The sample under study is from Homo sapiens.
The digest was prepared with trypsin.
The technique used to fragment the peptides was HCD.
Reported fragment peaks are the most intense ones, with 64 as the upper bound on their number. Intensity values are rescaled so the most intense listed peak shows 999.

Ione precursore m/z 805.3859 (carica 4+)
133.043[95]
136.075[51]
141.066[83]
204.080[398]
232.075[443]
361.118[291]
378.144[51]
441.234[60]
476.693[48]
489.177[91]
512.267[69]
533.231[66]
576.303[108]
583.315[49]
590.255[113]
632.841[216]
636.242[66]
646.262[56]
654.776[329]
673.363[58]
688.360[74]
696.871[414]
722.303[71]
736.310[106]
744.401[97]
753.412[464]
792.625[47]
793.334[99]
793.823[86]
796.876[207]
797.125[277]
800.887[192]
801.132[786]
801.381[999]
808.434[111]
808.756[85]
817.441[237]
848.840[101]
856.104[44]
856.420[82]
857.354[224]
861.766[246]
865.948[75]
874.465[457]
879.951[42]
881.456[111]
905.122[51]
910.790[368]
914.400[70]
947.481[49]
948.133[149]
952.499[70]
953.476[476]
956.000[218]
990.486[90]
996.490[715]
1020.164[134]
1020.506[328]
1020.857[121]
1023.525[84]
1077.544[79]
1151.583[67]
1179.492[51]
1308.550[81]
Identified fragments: 673.363 y5, 744.401 y6, 881.456 y7, 441.234 y7 2+, 952.499 y8, 1023.525 y9, 512.267 y9 2+, 1151.583 y10, 576.303 y10 2+, 632.841 y11 2+, 696.871 y12 2+, 753.412 y13 2+, 817.441 y14 2+, 874.465 y15 2+, 583.315 y15 3+, 956.000 y16 2+, 1020.506 y17 2+, 1077.544 y18 2+, 808.434 y20 3+, 861.766 y21 3+, 910.790 y22 3+, 953.476 y23 3+, 996.490 y24 3+, 1020.164 y25 3+, 232.075 b2, 361.118 b3, 489.177 b4, 636.242 b5, 476.693 b7 2+, 533.231 b8 2+, 1179.492 b9, 590.255 b9 2+, 1308.550 b10, 654.776 b10 2+, 736.310 b11 2+, 793.334 b12 2+, 857.354 b13 2+, 688.360 y12-NH3 2+, 865.948 y15-NH3 2+, 947.481 y16-NH3 2+, 646.262 b10-NH3 2+, 848.840 b13-NH3 2+, 133.043 a1, 204.080 a2, 800.887 parent-H2O 4+, 801.132 parent-NH3 4+, 136.075 imm. Y, 801.381 parent-NH3 4+ isotope
Possible sequences: {"C[Carbamidomethyl]AEQFC[Carbamidomethyl]RLNEYNQLQLQAAHAQEQIR": "99%"}
Theoretical neutral mass: 3217.5145 Da
Mass error: -0.0 ppm
Cleavages seen: 21 of 25
Taxon: Homo sapiens
Neutral mass: 3217.514 Da
Stretches of unproven order: Q22-R26